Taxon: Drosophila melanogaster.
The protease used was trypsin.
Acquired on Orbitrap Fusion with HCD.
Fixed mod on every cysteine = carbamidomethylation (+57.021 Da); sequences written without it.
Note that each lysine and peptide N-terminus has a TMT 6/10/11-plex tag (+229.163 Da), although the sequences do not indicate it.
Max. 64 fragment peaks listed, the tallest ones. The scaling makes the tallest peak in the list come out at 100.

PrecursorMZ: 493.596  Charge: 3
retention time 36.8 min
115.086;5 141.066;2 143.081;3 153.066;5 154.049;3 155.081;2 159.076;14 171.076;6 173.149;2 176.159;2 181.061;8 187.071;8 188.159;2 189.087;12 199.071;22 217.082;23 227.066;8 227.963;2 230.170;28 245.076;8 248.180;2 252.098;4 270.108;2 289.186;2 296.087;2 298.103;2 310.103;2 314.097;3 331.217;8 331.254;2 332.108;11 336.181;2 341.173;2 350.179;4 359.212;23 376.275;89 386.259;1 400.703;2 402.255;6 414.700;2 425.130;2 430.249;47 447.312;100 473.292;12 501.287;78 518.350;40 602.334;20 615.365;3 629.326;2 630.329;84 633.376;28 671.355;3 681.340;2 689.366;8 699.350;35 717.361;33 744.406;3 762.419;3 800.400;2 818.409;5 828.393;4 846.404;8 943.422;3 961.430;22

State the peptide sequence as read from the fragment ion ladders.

Charge 3+ and m/z 493.596 put the neutral mass of the precursor at 1477.766 Da.

From the C-terminus, the y series, with water plus one proton (19.018) as its origin:
y1 376.275: +357.257 = K(+229.16)
y2 447.312: +71.037 = A
y3 518.350: +71.038 = A
y4 633.376: +115.026 = D
y5 762.419: +129.043 = E
Beyond the last y ion, up to the whole peptide (MH+): 716.35 = a gap of unknown composition

b series, read from the N-terminus, starting from a proton (1.007):
b1 359.212: +358.205 = E with the terminal +229.16
b2 430.249: +71.037 = A
b3 501.287: +71.038 = A
b4 630.329: +129.042 = E
b5 717.361: +87.032 = S
b6 846.404: +129.043 = E
b7 961.430: +115.026 = D
Delta (MH+ - H2O - last b): 499.33 = a gap of unknown composition

With a calculated mass of 1477.767 Da, EAAESEDAAK is the matched peptide.

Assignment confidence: very high, 99%
Assignments:
115.086 → int AA-CO
143.081 → int AA
159.076 → int DA-CO
187.071 → int DA
189.087 → int ES-CO
199.071 → int ES-H2O
217.082 → int ES
227.066 → int ED-H2O
230.170 → tag ion
245.076 → int ED
314.097 → int SED-H2O
331.217 → a1
332.108 → int SED
359.212 → b1
376.275 → y1
402.255 → a2
430.249 → b2
447.312 → y2
473.292 → a3
501.287 → b3
518.350 → y3
602.334 → a4
615.365 → y4-H2O
630.329 → b4
633.376 → y4
689.366 → a5
699.350 → b5-H2O
717.361 → b5
744.406 → y5-H2O
762.419 → y5
818.409 → a6
828.393 → b6-H2O
846.404 → b6
943.422 → b7-H2O
961.430 → b7